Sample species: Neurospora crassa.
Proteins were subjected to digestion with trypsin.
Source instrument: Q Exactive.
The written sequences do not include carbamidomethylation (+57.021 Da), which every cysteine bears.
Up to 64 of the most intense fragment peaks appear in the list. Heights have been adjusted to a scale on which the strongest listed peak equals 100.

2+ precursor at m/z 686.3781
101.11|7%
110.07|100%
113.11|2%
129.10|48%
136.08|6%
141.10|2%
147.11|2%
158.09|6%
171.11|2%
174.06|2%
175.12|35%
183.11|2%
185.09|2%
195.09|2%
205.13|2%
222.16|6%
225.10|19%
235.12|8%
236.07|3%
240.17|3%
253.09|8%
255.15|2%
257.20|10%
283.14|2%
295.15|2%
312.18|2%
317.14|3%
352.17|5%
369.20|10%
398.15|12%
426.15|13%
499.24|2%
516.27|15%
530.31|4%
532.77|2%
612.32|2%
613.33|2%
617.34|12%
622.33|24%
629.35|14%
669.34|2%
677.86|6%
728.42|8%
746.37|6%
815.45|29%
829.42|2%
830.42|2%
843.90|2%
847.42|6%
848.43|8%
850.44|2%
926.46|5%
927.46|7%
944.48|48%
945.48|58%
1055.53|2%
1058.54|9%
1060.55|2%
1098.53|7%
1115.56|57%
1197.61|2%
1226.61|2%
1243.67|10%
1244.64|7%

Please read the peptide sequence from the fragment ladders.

For the precursor at m/z 686.3781 in charge state 2+, the neutral mass is 1370.742 Da.

y ladder from the C-terminus, baseline water + proton = 19.018:
y1 175.12: +156.10 = R
y2 312.18: +137.06 = H
y3 369.20: +57.02 = G
y4 516.27: +147.07 = F
y5 629.35: +113.08 = L/I
y6 728.42: +99.07 = V
y7 815.45: +87.03 = S
y8 944.48: +129.03 = E
y9 1058.54: +114.06 = N
y10 1115.56: +57.02 = G
y11 1243.67: +128.11 = K
Beyond the last y ion, up to the whole peptide (MH+): 128.08 = K

So the match is KKGNESVLFGHR, and its mass works out to 1370.742 Da. The ladders do not distinguish L from I.

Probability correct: 0.99
Fragment annotation:
101.11 → a1+
110.07 → imm(H)
158.09 → y1-NH3+
175.12 → y1+
195.09 → internal GH
240.17 → b2-NH3+
257.20 → b2+
295.15 → y2-NH3+
312.18 → y2+
352.17 → y3-NH3+
369.20 → y3+
499.24 → y4-NH3+
516.27 → y4+
612.32 → y5-NH3+
613.33 → y11-H2O++
622.33 → y11++
629.35 → y5+
677.86 → prec-NH3++
728.42 → y6+
815.45 → y7+
944.48 → y8+
1058.54 → y9+
1098.53 → y10-NH3+
1115.56 → y10+
1226.61 → y11-NH3+
1243.67 → y11+